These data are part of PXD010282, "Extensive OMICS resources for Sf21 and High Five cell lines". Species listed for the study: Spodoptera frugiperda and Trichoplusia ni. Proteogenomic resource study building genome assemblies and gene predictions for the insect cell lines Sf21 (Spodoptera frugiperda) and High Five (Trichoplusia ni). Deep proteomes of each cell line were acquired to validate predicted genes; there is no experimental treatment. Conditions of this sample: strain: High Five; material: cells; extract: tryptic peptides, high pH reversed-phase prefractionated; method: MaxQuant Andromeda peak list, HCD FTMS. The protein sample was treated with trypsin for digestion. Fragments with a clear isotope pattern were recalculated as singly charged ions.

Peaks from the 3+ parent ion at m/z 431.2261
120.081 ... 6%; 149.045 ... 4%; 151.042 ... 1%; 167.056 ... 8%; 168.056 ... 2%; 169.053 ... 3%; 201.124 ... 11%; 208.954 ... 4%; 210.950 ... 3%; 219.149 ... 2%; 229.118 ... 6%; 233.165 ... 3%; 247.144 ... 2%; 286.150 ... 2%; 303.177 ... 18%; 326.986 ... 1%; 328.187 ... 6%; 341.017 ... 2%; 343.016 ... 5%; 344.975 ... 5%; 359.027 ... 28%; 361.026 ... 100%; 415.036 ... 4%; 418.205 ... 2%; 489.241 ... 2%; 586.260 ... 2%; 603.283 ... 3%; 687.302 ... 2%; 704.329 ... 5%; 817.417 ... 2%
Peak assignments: 303.177 is y2 +QR | 418.205 is y3 +D | 489.241 is y4 +A | 603.283 is y5 +N | 704.329 is y6 +T | 817.417 is y7 +I | 229.118 is b2 +DL | 328.187 is b3 +V | 286.150 is y2-NH3 | 586.260 is y5-NH3 | 687.302 is y6-NH3 | 201.124 is a2 | 120.081 is immonium F
Putative peptide: DLVFITNADQR (99%)
Calculated monoisotopic mass: 1290.6568 Da
Precursor mass error: -0.3 ppm
Matched intensity: 28%
Observed mass: 1290.656 Da
Order taken from the database: D1-L2, Q10-R11